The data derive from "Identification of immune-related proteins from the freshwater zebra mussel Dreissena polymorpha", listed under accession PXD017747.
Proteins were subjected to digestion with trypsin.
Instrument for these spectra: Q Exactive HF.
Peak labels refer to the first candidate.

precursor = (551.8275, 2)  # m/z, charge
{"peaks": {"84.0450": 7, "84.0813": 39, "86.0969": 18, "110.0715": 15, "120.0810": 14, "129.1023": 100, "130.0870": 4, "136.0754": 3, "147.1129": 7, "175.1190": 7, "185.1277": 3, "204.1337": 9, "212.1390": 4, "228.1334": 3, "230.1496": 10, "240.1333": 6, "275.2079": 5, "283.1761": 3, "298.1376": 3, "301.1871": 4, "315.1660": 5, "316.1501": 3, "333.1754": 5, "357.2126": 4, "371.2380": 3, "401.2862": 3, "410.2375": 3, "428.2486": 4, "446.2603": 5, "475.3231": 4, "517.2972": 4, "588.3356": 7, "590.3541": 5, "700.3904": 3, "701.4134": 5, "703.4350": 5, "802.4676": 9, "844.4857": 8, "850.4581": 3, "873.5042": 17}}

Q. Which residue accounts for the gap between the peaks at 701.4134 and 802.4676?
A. They sit 101.0542 apart, and that matches threonine (T) (residue mass 101.0477).

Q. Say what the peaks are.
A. 147.1129 [y(1) +K], 204.1337 [y(2) +G], 333.1754 [y(3) +E], 446.2603 [y(4) +L], 517.2972 [y(5) +A], 588.3356 [y(6) +A], 701.4134 [y(7) +I], 802.4676 [y(8) +T], 873.5042 [y(9) +A], 230.1496 [b(2) +TK], 301.1871 [b(3) +A], 129.1023 [y(1)-H2O], 130.0870 [y(1)-NH3], 315.1660 [y(3)-H2O], 316.1501 [y(3)-NH3], 428.2486 [y(4)-H2O], 212.1390 [b(2)-H2O], 283.1761 [b(3)-H2O], 357.2126 [internal-ATIA], 84.0450 [immonium E-H2O], 84.0813 [immonium K-NH3], 86.0969 [immonium L/I]

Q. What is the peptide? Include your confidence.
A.
1. TKATIAALEGK, probability 0.99

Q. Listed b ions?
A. b2 and b3.